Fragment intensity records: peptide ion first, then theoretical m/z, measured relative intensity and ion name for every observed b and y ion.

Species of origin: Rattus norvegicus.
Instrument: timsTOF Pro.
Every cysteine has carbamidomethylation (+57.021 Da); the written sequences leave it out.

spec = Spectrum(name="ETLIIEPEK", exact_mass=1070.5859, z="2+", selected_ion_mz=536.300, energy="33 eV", peaks=[(344.182, 0.670, "b3"), (373.208, 0.514, "y3"), (502.251, 1.000, "y4"), (615.335, 0.431, "y5"), (728.419, 0.624, "y6"), (841.503, 0.321, "y7")])

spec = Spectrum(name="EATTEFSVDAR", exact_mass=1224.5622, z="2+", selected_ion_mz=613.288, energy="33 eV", peaks=[(246.156, 0.130, "y2"), (302.135, 0.072, "b3"), (361.183, 0.118, "y3"), (403.182, 0.047, "b4"), (460.251, 0.057, "y4"), (532.225, 0.026, "b5"), (547.283, 0.583, "y5"), (679.293, 0.064, "b6"), (694.352, 1.000, "y6"), (766.325, 0.033, "b7"), (823.394, 0.521, "y7"), (924.442, 0.295, "y8"), (1025.490, 0.130, "y9"), (1096.527, 0.070, "y10")])

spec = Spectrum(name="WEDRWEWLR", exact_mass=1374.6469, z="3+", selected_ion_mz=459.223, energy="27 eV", peaks=[(316.129, 0.384, "b2"), (473.256, 0.329, "y6(2+)"), (474.282, 0.168, "y3"), (530.770, 0.257, "y7(2+)"), (587.257, 0.072, "b4"), (595.291, 1.000, "y8(2+)"), (603.325, 0.168, "y4"), (773.337, 0.082, "b5"), (789.404, 0.171, "y5"), (902.379, 0.082, "b6")])

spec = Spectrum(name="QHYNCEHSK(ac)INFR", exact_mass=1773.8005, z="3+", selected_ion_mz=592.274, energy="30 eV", peaks=[(266.125, 0.705, "b2"), (322.187, 0.295, "y2"), (360.214, 0.538, "y5(2+)"), (403.730, 0.324, "y6(2+)"), (429.188, 0.127, "b3"), (436.230, 0.208, "y3"), (472.259, 0.382, "y7(2+)"), (485.185, 0.439, "b7(2+)"), (528.701, 0.613, "b8(2+)"), (536.780, 0.584, "y8(2+)"), (543.231, 0.387, "b4"), (549.314, 0.416, "y4"), (613.754, 0.653, "b9(2+)"), (616.796, 0.457, "y9(2+)"), (673.817, 0.833, "y10(2+)"), (719.420, 0.457, "y5"), (755.349, 1.000, "y11(2+)"), (806.452, 0.509, "y6"), (823.878, 0.330, "y12(2+)"), (832.304, 0.145, "b6"), (943.511, 0.341, "y7"), (1072.553, 0.410, "y8"), (1232.584, 0.237, "y9")])

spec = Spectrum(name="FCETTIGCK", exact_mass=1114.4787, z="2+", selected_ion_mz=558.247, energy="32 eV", peaks=[(307.143, 0.095, "y2"), (308.106, 0.103, "b2"), (364.165, 0.230, "y3"), (437.149, 0.075, "b3"), (477.249, 0.249, "y4"), (538.197, 0.010, "b4"), (578.297, 0.267, "y5"), (679.344, 0.435, "y6"), (752.328, 0.038, "b6"), (808.387, 1.000, "y7"), (968.418, 0.265, "y8"), (969.380, 0.089, "b8")])

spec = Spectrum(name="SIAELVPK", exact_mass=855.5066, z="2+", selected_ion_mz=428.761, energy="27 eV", peaks=[(244.166, 0.741, "y2"), (343.234, 0.310, "y3"), (401.203, 0.361, "b4"), (456.318, 0.456, "y4"), (514.287, 0.544, "b5"), (585.361, 0.260, "y5"), (656.398, 1.000, "y6"), (769.482, 0.234, "y7")])

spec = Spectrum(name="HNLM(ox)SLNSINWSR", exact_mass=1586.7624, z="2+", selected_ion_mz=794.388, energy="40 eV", peaks=[(252.109, 1.000, "b2"), (262.151, 0.941, "y2"), (365.193, 0.847, "b3"), (448.230, 0.741, "y3"), (512.229, 0.129, "b4"), (675.357, 0.424, "y5"), (762.389, 0.871, "y6"), (876.432, 0.776, "y7"), (989.516, 0.894, "y8"), (1026.504, 0.518, "b9"), (1076.548, 0.835, "y9"), (1140.547, 0.682, "b10"), (1223.584, 0.212, "y10"), (1336.668, 0.329, "y11")])

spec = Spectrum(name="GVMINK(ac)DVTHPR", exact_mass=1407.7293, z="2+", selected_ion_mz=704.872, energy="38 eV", peaks=[(272.172, 0.764, "y2"), (288.138, 1.000, "b3"), (401.222, 0.309, "b4"), (409.231, 0.464, "y3"), (510.278, 0.500, "y4"), (609.347, 0.532, "y5"), (685.370, 0.191, "b6"), (724.374, 0.636, "y6"), (800.397, 0.186, "b7"), (894.479, 0.055, "y7"), (899.466, 0.286, "b8"), (1000.513, 0.218, "b9"), (1008.522, 0.295, "y8"), (1121.606, 0.550, "y9"), (1252.647, 0.323, "y10")])

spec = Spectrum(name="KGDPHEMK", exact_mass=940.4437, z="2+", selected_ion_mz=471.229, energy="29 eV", peaks=[(278.153, 0.250, "y2"), (301.151, 0.215, "b3"), (398.203, 0.257, "b4"), (407.196, 0.295, "y3"), (535.262, 0.392, "b5"), (544.255, 0.507, "y4"), (641.308, 1.000, "y5"), (664.305, 0.347, "b6"), (756.334, 0.309, "y6"), (795.345, 0.257, "b7"), (813.356, 0.545, "y7")])

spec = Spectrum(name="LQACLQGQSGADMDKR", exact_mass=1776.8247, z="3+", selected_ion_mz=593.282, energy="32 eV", peaks=[(242.150, 0.649, "b2"), (473.218, 0.458, "b4"), (532.743, 0.585, "y10(2+)"), (549.281, 0.702, "y4"), (586.302, 0.426, "b5"), (653.314, 1.000, "y12(2+)"), (664.308, 0.787, "y5"), (733.330, 0.564, "y13(2+)"), (768.848, 0.532, "y14(2+)"), (792.367, 0.734, "y7"), (832.878, 0.851, "y15(2+)"), (879.399, 0.319, "y8"), (1064.479, 0.340, "y10"), (1192.537, 0.787, "y11")])

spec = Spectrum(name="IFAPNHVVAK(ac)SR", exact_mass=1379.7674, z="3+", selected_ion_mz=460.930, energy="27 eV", peaks=[(261.160, 0.403, "b2"), (332.197, 0.254, "b3"), (340.679, 0.373, "b6(2+)"), (419.748, 0.284, "y7(2+)"), (432.257, 0.213, "y3"), (476.770, 0.366, "y8(2+)"), (503.294, 0.601, "y4"), (525.296, 0.802, "y9(2+)"), (560.815, 1.000, "y10(2+)"), (602.362, 0.769, "y5"), (634.349, 0.351, "y11(2+)"), (680.352, 0.160, "b6"), (701.430, 0.470, "y6"), (838.489, 0.104, "y7"), (878.488, 0.231, "b8"), (952.532, 0.224, "y8"), (1049.585, 0.205, "y9")])

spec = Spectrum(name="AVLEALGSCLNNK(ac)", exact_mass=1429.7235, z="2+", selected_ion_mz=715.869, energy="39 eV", peaks=[(284.197, 0.482, "b3"), (303.166, 1.000, "y2"), (413.239, 0.562, "b4"), (417.209, 0.825, "y3"), (484.277, 0.877, "b5"), (530.293, 0.553, "y4"), (597.361, 0.658, "b6"), (654.382, 0.667, "b7"), (690.324, 0.675, "y5"), (741.414, 0.386, "b8"), (777.356, 0.553, "y6"), (834.377, 0.965, "y7"), (901.445, 0.675, "b9"), (947.461, 0.342, "y8"), (1014.529, 0.491, "b10"), (1018.499, 0.307, "y9"), (1147.541, 0.404, "y10"), (1242.615, 0.377, "b12")])